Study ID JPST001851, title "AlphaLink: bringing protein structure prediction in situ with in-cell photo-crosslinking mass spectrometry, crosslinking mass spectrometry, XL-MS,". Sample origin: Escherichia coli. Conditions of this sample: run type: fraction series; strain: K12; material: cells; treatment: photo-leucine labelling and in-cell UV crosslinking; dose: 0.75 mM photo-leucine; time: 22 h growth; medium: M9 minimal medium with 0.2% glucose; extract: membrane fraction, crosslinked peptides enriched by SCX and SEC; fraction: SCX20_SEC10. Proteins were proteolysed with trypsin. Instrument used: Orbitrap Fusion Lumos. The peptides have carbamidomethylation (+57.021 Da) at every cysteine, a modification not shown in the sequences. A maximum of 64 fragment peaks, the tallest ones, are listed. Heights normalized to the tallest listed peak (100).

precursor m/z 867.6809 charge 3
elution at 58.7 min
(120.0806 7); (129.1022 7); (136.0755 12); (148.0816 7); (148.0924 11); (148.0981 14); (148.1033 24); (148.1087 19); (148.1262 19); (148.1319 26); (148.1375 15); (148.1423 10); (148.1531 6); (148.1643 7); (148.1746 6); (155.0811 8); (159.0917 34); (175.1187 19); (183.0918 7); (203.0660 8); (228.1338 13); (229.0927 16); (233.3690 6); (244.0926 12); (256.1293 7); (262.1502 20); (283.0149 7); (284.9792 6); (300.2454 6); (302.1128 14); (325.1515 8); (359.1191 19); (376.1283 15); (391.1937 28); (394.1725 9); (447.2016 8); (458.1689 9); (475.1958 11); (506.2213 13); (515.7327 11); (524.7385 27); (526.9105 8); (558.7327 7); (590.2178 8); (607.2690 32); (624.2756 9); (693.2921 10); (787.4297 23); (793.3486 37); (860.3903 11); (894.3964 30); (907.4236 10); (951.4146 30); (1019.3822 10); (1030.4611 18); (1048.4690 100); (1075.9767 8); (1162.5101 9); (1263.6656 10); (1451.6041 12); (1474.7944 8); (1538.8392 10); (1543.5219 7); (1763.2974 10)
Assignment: GGNM[+15.9949]VDQDWMDSSNPGTWTDESR (0.99)
Mods: oxidation on M4
Chemical formula: C105H153N31O43S2
Theoretical neutral mass: 2600.0180 Da
Cleavages seen: 16 of 22
Organism: Escherichia coli
Observed mass: 2600.021 Da
Peak assignments:
ion	m/z
y9	1048.47
y6	793.35
immonium W	159.09
y5	607.27
y8	951.41
y7	894.40
y3	391.19
y9 2+	524.74
y2	262.15
int DQD	359.12
y1	175.12
y9-H2O	1030.46
b3	229.09
b4	376.13
int DW	302.11
y4	506.22
int DQ	244.09
y13	1451.60
b5	475.20
y9-H2O 2+	515.73
b9	1019.38
y10	1162.51
b5-NH3	458.17
b6	590.22
a5	447.20
int DS	203.07
int PG	155.08
int PGT	256.13